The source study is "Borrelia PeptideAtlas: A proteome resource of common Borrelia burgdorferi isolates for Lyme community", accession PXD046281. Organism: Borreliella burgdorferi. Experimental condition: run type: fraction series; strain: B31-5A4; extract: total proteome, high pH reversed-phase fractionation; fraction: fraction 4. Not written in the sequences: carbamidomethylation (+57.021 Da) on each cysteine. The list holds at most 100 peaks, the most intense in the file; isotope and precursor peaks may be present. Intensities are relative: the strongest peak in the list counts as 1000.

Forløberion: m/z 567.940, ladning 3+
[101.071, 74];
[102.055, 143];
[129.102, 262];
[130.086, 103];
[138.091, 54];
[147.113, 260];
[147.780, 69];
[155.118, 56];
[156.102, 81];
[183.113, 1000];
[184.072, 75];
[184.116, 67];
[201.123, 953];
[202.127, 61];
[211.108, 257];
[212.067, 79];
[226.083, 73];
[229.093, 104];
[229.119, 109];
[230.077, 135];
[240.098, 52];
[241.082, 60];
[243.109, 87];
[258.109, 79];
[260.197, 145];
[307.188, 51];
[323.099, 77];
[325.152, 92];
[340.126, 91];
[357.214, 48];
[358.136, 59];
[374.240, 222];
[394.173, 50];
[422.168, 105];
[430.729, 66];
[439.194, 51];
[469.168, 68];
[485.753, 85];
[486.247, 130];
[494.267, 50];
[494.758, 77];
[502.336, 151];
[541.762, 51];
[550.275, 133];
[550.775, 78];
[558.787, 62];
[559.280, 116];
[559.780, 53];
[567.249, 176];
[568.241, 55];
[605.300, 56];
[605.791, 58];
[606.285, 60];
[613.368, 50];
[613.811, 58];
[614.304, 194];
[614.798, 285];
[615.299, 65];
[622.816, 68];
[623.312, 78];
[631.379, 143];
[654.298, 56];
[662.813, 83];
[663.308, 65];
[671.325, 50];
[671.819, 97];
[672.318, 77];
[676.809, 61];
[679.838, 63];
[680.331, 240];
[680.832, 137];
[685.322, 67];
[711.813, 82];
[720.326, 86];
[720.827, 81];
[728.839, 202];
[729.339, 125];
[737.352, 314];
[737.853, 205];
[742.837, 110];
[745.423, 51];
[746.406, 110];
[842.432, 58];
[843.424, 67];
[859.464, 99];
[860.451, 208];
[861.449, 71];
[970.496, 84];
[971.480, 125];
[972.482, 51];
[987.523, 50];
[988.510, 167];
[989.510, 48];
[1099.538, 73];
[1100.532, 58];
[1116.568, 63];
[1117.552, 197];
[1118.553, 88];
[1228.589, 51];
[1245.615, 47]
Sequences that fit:
#1 EVNNQEQNN(+0.98)EKNLK, 0.60
#2 EVNNQEQN(+0.98)NEKNLK, 0.40
Too few site-determining ions to place the modification firmly.
Fragment assignments under the best match: imm. Q 101.071 | a1 102.055 | y1-H2O 129.102 | y1-NH3 130.086 | y1 147.113 | a2 201.123 | a2 13C 202.127 | b2-H2O 211.108 | NN internal 229.093 | b2 229.119 | NN(+0.98) internal 230.077 | QE-H2O internal 240.098 | NQ internal 243.109 | QE internal 258.109 | y2 260.197 | y5-H2O²⁺ 307.188 | b3-H2O 325.152 | y3-NH3 357.214 | QNN(+0.98) internal 358.136 | y3 374.240 | y7²⁺ 430.729 | b4-H2O 439.194 | y8-H2O²⁺ 485.753 | y8-NH3²⁺ 486.247 | y8²⁺ 494.758 | y4 502.336 | y9-H2O²⁺ 550.275 | y9-H2O²⁺ 13C 550.775 | y9²⁺ 559.280 | y9²⁺ 13C 559.780 | y5-H2O 613.368 | y10-H2O²⁺ 614.304 | y10-NH3²⁺ 614.798 | y10-NH3²⁺ 13C 615.299 | y10²⁺ 623.312 | y5 631.379 | y11-H2O²⁺ 671.325 | y11-NH3²⁺ 671.819 | y11-NH3²⁺ 13C 672.318 | y11²⁺ 680.331 | y11²⁺ 13C 680.832 | y12-NH3²⁺ 728.839 | y12-NH3²⁺ 13C 729.339 | y12²⁺ 737.352 | y12²⁺ 13C 737.853 | y6 746.406 | y7-H2O 842.432 | y7-NH3 843.424 | y7 860.451 | y7 13C 861.449 | y8-H2O 970.496 | y8-NH3 971.480 | y8-NH3 13C 972.482 | y8 988.510 | y8 13C 989.510 | y9-H2O 1099.538 | y9-H2O 13C 1100.532 | y9 1117.552 | y9 13C 1118.553 | y10-NH3 1228.589 | y10 1245.615